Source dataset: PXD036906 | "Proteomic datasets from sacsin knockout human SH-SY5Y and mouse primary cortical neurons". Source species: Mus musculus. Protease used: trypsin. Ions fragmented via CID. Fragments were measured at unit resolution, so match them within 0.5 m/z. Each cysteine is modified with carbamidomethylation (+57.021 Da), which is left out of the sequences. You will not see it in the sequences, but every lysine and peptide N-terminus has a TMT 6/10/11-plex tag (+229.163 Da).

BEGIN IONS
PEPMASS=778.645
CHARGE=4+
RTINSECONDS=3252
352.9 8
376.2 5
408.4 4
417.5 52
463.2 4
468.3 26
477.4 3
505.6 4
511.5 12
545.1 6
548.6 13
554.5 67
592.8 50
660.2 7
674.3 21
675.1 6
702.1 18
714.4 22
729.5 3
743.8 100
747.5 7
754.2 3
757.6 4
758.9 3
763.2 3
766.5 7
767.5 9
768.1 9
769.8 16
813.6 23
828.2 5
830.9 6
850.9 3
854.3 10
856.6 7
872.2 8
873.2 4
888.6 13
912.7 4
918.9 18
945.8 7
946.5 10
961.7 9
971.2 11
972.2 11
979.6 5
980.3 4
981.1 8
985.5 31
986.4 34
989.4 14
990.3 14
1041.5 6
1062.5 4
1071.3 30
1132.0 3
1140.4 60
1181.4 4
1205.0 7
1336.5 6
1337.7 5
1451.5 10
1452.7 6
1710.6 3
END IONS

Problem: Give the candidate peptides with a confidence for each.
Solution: EGEEPTVYSDDEEPKDETARK
Reliability: 99%
Alternative assignments: nothing close

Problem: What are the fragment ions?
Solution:
mz,ion
352.9,y4++
376.2,y1
417.5,y5++
545.1,b3
548.6,y10-H2O+++ or y10-NH3+++
554.5,y10+++
592.8,y11+++
674.3,b4
675.1,b4 M+1
702.1,y8++
714.4,y14+++
747.5,y15+++
766.5,y9++
813.6,y17+++
830.9,y10++
854.3,b6-H2O
856.6,y18+++
872.2,b6
873.2,b6 M+1
888.6,y11++
971.2,b7
989.4,y13++
1071.3,y14++
1140.4,b16++
1336.5,b10
1337.7,b10 M+1
1451.5,b11
1452.7,b11 M+1